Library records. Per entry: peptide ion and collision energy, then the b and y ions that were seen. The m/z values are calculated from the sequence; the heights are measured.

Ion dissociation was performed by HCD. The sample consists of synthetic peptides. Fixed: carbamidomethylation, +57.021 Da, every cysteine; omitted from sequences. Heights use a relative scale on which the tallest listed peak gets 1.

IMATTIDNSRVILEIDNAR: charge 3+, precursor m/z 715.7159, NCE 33
Ion at 175.12, int. 0.060 "y1"
Ion at 245.13, int. 0.190 "b2"
Ion at 246.16, int. 0.010 "y2"
Ion at 316.17, int. 0.050 "b3"
Ion at 360.20, int. 0.150 "y3"
Ion at 475.23, int. 0.030 "y4"
Ion at 588.31, int. 0.060 "y5"
Ion at 643.36, int. 0.020 "y11^2"
Ion at 700.39, int. 0.180 "y12^2"
Ion at 717.35, int. 0.050 "y6"
Ion at 757.90, int. 0.140 "y13^2"
Ion at 814.44, int. 0.160 "y14^2"
Ion at 830.44, int. 0.070 "y7"
Ion at 864.97, int. 0.260 "y15^2"
Ion at 893.47, int. 0.020 "b16^2"
Ion at 915.49, int. 0.300 "y16^2"
Ion at 943.52, int. 0.040 "y8"
Ion at 951.01, int. 1.000 "y17^2"
Ion at 1016.53, int. 0.260 "y18^2"
Ion at 1042.59, int. 0.020 "y9"

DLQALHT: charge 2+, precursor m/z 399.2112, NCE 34
Ion at 120.07, int. 0.330 "y1"
Ion at 221.13, int. 0.030 "y4^2"
Ion at 229.12, int. 0.270 "b2"
Ion at 257.12, int. 1.000 "y2"
Ion at 285.16, int. 0.030 "y5^2"
Ion at 341.70, int. 0.010 "y6^2"
Ion at 357.18, int. 0.040 "b3"
Ion at 370.21, int. 0.210 "y3"
Ion at 428.21, int. 0.020 "b4"
Ion at 441.25, int. 0.320 "y4"
Ion at 569.30, int. 0.190 "y5"

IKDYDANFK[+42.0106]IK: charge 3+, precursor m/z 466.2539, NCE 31
Ion at 147.11, int. 0.460 "y1"
Ion at 242.19, int. 0.180 "b2"
Ion at 260.20, int. 0.640 "y2"
Ion at 289.19, int. 0.070 "y4^2"
Ion at 357.21, int. 0.140 "b3"
Ion at 430.30, int. 0.850 "y3"
Ion at 577.37, int. 1.000 "y4"
Ion at 635.30, int. 0.450 "b5"
Ion at 642.34, int. 0.070 "y10^2"
Ion at 691.41, int. 0.410 "y5"
Ion at 706.34, int. 0.210 "b6"
Ion at 820.38, int. 0.140 "b7"
Ion at 967.45, int. 0.260 "b8"